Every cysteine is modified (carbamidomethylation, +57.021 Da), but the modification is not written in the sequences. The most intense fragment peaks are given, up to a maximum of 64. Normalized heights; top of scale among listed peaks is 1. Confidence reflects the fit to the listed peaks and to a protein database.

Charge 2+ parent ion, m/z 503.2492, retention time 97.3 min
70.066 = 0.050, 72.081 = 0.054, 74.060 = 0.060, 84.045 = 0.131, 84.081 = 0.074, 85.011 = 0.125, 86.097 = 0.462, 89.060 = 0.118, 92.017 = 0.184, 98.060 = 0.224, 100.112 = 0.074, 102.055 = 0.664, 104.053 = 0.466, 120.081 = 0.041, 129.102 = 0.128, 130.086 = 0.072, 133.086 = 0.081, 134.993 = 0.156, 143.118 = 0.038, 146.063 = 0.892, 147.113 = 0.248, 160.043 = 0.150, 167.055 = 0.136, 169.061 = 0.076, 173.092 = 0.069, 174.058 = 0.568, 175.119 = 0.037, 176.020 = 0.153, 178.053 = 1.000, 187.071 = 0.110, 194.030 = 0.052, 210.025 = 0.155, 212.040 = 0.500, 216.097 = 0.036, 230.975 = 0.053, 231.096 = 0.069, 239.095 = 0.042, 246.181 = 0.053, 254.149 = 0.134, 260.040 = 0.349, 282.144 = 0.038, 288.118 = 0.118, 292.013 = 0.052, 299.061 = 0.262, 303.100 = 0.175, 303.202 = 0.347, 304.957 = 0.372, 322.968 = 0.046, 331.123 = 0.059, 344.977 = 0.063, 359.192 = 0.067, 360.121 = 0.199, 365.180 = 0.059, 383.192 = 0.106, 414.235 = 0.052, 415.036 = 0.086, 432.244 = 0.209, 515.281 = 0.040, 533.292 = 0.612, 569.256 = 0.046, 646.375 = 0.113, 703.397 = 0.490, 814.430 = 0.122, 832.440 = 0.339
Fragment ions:
* 147.113 = y1
* 246.181 = y2
* 303.202 = y3
* 432.244 = y4
* 533.292 = y5
* 646.375 = y6
* 703.397 = y7
* 832.440 = y8
* 174.058 = b1
* 303.100 = b2
* 360.121 = b3
* 129.102 = y1-H2O
* 130.086 = y1-NH3
* 414.235 = y4-H2O
* 515.281 = y5-H2O
* 814.430 = y8-H2O
* 146.063 = a1
* 169.061 = internal EG-H2O
* 187.071 = internal EG
* 231.096 = internal TE
* 288.118 = internal TEG
* 72.081 = immonium V
* 74.060 = immonium T
* 84.045 = immonium E-H2O
* 84.081 = immonium K-NH3
* 86.097 = immonium L/I
* 102.055 = immonium E
* 104.053 = immonium M
Suggested sequence: [+42.0106]-MEGITEGVK
Probability correct: 0.99
Other candidates: none close
Modifications: acetylation on the N-terminus | Chemical formula: C42H72N10O16S | Calculated monoisotopic mass: 1004.4848 Da | Mass error: -1.0 ppm | Bonds covered: 8 of 8 | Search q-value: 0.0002 | Neutral mass: 1004.484 Da | Residues the ladder does not order: none

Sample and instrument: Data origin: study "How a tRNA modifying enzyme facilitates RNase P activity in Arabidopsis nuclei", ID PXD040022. Species of origin: Nicotiana benthamiana. Recorded for this sample: material: leaves; extract: immunoprecipitation. Digested with trypsin. The instrument in this experiment was Q Exactive.